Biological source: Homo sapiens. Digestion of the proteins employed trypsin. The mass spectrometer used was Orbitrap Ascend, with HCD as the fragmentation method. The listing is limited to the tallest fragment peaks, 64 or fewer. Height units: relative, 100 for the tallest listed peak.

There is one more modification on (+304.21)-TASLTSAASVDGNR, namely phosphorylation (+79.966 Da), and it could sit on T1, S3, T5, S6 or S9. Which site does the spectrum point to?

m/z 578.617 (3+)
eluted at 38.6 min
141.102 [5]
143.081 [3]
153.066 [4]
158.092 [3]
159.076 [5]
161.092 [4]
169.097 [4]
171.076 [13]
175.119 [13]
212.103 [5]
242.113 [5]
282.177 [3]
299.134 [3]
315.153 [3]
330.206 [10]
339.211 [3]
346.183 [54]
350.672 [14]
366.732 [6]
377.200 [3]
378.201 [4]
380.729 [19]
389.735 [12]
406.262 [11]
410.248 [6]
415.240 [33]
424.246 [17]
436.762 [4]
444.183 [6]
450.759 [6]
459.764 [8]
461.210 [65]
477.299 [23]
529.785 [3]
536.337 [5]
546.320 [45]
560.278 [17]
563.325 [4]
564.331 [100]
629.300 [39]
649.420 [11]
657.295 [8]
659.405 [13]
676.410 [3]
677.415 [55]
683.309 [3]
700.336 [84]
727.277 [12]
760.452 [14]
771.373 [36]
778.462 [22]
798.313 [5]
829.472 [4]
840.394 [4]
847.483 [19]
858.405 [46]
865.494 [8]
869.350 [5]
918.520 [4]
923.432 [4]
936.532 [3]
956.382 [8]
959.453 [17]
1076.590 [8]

Ion evidence (y6 at 727.277, y7 at 798.313 and b6 at 865.494) fits S9, not S6. y6 at 727.277, b5 at 778.462 and y9 at 956.382 can be matched with the modification on S9, but not with it on T5. S9, not S3, is consistent with b3 at 564.331, b4 at 677.415 and b5 at 778.462. S9 bears the modification, and the peptide is (+304.21)-TASLTSAAS(+79.97)VDGNR.

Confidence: secure
What each peak is: y1 at 175.119, y3 at 346.183, y4 at 461.210, y5 at 560.278, y6 at 727.277, y7 at 798.313, y8 at 869.350, y9 at 956.382, b1 at 406.262, b2 at 477.299, b3 at 564.331, b4 at 677.415, b5 at 778.462, b6 at 865.494, b7 at 936.532, y1-NH3 at 158.092, y4-NH3 at 444.183, y6-H3PO4 at 629.300, y6-H3PO4²⁺ at 315.153, y7-H3PO4 at 700.336, y7-H3PO4²⁺ at 350.672, y8-H3PO4 at 771.373, y9-H3PO4 at 858.405, y10-H3PO4 at 959.453, b3-H2O at 546.320, b4-H2O at 659.405, b5-H2O at 760.452, b6-H2O at 847.483, b7-H2O at 918.520, b9-H3PO4 at 1076.590, a3 at 536.337, a4 at 649.420, int(AA) at 143.081, int(AS) at 159.076